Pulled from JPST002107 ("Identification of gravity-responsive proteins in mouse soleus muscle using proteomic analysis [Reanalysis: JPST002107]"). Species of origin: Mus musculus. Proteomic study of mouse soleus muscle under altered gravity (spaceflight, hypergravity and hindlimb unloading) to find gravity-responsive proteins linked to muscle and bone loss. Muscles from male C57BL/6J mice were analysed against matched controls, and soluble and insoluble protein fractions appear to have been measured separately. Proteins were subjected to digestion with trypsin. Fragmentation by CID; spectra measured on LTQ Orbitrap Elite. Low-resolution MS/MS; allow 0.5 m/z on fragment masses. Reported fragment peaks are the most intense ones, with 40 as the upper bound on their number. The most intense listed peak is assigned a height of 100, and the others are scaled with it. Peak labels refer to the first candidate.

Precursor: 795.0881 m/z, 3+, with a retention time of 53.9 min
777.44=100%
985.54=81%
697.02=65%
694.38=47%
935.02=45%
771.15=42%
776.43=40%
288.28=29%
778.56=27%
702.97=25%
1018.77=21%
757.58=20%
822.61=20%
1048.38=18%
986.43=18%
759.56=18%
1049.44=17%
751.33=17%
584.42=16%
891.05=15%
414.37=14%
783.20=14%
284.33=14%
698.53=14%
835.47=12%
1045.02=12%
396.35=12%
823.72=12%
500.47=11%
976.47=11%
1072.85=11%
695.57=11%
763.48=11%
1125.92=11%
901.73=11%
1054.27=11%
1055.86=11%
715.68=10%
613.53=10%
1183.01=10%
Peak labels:
288.28: y2
396.35: b3-H2O
414.37: b3
584.42: b5-H2O
757.58: y18+++
771.15: y12++
935.02: y15++
985.54: y16++
1048.38: b17++
1054.27: y17++
Putative peptide: IYHTSIKPLEQSYKYN[+0.9840]ELR, 45%; IYHTSIKPLEQSYKYNELR as its M+1 isotope, 20%; IYHTSIKPLEQ[+0.9840]SYKYNELR, 10%; something else, 25%
Measured neutral mass: 2382.242 Da